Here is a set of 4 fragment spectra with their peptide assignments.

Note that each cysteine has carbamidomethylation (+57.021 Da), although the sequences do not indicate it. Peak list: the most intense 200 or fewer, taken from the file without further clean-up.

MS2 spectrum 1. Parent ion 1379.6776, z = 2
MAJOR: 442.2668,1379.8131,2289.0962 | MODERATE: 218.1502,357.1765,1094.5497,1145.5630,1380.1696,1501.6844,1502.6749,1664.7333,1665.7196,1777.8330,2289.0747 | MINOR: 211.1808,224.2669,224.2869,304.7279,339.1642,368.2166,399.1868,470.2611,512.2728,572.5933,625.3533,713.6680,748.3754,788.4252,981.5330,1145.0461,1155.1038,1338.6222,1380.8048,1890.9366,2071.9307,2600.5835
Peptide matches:
1. GLEGLPATELLYYEDESIREFDAK, 90%
Peaks accounted for:
2289.0962 y19
442.2668 a5
1777.8330 y14
1664.7333 y13
357.1765 b4
1094.5497 y9
1501.6844 y12
1502.6749 y12 iso1
218.1502 y2
625.3533 internal PATELL
512.2728 internal PATEL
470.2611 b5
399.1868 internal PATE
339.1642 b4-H2O
1338.6222 y11
981.5330 b10
1145.0461 y19++

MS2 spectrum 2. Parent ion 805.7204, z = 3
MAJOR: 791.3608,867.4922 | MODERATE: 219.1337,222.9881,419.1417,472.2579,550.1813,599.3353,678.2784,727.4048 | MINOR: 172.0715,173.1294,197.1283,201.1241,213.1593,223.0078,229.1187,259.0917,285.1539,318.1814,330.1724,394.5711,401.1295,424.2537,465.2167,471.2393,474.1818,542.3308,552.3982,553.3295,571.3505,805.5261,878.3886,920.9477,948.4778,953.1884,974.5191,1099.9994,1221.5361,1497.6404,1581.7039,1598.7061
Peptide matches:
1. SDSEMKISIDDFETKLVEEIS, 90%
Peaks accounted for:
791.3608 b7
219.1337 y2
678.2784 b6
550.1813 b5
419.1417 b4
1497.6404 b13
1221.5361 b11
878.3886 b8
401.1295 b4-H2O
201.1241 y2-H2O

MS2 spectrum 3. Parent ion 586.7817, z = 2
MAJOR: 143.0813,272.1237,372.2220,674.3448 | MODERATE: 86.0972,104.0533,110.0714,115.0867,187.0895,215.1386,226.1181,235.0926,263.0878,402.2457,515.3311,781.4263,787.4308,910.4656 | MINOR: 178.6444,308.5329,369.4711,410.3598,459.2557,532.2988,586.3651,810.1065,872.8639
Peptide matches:
1. MMEEHIAVGR, 90%
Peaks accounted for:
235.0926 a2
110.0714 imm(H)
263.0878 b2
910.4656 y8
86.0972 imm(L/I)
402.2457 y4
781.4263 y7
104.0533 imm(M)
515.3311 y5

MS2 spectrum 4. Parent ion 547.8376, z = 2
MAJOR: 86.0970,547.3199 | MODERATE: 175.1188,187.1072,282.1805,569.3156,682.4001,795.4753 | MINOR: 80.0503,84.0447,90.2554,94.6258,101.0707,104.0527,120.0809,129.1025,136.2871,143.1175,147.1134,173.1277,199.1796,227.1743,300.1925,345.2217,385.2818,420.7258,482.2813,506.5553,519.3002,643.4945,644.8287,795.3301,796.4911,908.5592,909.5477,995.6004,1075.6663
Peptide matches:
1. VSILLSHGIR, 99%
Peaks accounted for:
86.0970 imm(L/I)
682.4001 y6
569.3156 y5
282.1805 b3-H2O
795.4753 y7
187.1072 b2
175.1188 y1
199.1796 internal IL-CO
482.2813 y4
908.5592 y8
995.6004 y9
300.1925 b3
227.1743 internal IL
345.2217 y3

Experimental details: Sample source (organism): Nitrososphaera viennensis EN76. Proteins were cut into peptides with trypsin. Instrument | Q Exactive Plus. The peak lists were processed by MaxQuant, which moves fragments of known charge to their 1+ m/z.